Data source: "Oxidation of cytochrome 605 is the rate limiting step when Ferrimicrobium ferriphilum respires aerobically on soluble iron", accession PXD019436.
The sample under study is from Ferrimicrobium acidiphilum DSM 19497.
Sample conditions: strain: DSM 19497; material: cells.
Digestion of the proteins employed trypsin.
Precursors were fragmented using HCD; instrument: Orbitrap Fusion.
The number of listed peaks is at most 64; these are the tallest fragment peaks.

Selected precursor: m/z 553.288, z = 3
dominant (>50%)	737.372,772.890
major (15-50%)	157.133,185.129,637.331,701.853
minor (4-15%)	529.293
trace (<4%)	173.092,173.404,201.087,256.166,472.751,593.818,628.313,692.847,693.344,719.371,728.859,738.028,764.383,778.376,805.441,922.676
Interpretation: LAAESELEEGRQVAR (almost certain, 99%)
PTMs: none; Formula: C68H116N22O26; Intensity explained: 96%; Bond coverage: 7 of 14; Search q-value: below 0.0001; Protein's organism: Ferrimicrobium acidiphilum; Neutral mass: 1656.842 Da; Residues whose order the peaks leave open: E8-R15
Fragment assignments:
157.13,a2
173.09,int(AE-CO)
185.13,b2
201.09,int(AE)
256.17,b3
472.75,y8++
529.29,y9++
593.82,y10++
637.33,y11++
692.85,y12-H2O++
693.34,y12-NH3++
701.85,y12++
728.86,y13-NH3++
737.37,y13++
764.38,y14-NH3++
772.89,y14++